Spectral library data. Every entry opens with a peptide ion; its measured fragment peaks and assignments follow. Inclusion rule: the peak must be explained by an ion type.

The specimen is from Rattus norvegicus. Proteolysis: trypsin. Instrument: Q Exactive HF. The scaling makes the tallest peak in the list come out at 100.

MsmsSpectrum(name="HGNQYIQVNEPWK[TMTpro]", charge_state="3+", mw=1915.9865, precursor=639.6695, data=[(110.071,19,"H immonium"),(136.076,19,"Y immonium"),(159.092,7,"W immonium"),(195.087,5,"b2"),(200.139,3,"int. QV-CO"),(214.119,5,"int. VN"),(216.098,3,"int. NE-CO"),(226.082,7,"int. NE-H2O"),(228.134,2,"int. QV"),(242.150,4,"int. IQ"),(243.109,2,"int. NQ"),(244.093,7,"int. NE"),(256.144,10,"int. PW-CO"),(284.139,5,"int. PW"),(291.121,3,"b3-H2O"),(305.214,7,"tag ion"),(309.131,4,"b3"),(325.150,2,"int. VNE-H2O"),(342.177,2,"int. QVN"),(343.161,3,"int. VNE"),(405.213,2,"int. QYI"),(406.173,3,"int. NQY"),(409.194,3,"a4"),(437.189,28,"b4"),(451.320,66,"y1"),(463.193,3,"int. GNQY"),(572.258,15,"a5"),(582.241,2,"b5-H2O"),(583.225,4,"b5-NH3"),(600.252,61,"b5"),(620.372,7,"y2-NH3"),(637.399,59,"y2"),(685.341,13,"a6"),(695.326,2,"b6-H2O"),(696.308,5,"b6-NH3"),(713.336,53,"b6"),(716.442,2,"y3-H2O"),(734.452,100,"y3"),(813.399,4,"a7"),(823.383,2,"b7-H2O"),(824.369,5,"b7-NH3"),(841.395,47,"b7"),(845.484,6,"y4-H2O"),(863.497,3,"y4"),(912.468,5,"a8"),(923.437,3,"b8-NH3"),(940.462,13,"b8"),(960.512,2,"y5-NH3"),(977.537,4,"y5"),(1026.508,1,"a9"),(1037.477,2,"b9-NH3"),(1054.506,8,"b9"),(1076.605,1,"y6"),(1155.552,2,"a10"),(1166.523,4,"b10-NH3"),(1183.548,10,"b10")])
Confidence: confident

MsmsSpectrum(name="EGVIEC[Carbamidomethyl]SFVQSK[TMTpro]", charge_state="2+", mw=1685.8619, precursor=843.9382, data=[(120.081,82,"F immonium"),(169.061,5,"b2-H2O"),(187.071,16,"b2"),(286.140,27,"b3"),(305.214,12,"tag ion"),(381.213,6,"b4-H2O"),(399.223,6,"b4"),(451.320,28,"y1"),(510.255,7,"b5-H2O"),(538.352,42,"y2"),(648.399,5,"y3-H2O"),(649.384,17,"y3-NH3"),(666.410,49,"y3"),(765.479,35,"y4"),(912.547,19,"y5"),(999.578,19,"y6"),(1159.610,18,"y7"),(1288.653,14,"y8"),(1686.873,100,"precursor")])
Confidence: confident

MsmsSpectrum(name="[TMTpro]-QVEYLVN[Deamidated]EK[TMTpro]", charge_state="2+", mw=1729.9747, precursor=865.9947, data=[(136.076,8,"Y immonium"),(305.214,24,"tag ion"),(392.182,3,"int. VEY"),(405.278,11,"a1"),(433.273,51,"b1"),(451.320,43,"y1"),(504.347,7,"a2"),(532.342,30,"b2"),(562.351,8,"y2-H2O"),(580.362,79,"y2"),(633.390,5,"a3"),(661.384,54,"b3"),(678.363,3,"y3-NH3"),(695.390,100,"y3"),(794.458,13,"y4"),(824.447,23,"b4"),(907.543,5,"y5"),(937.531,20,"b5")])
Confidence: confident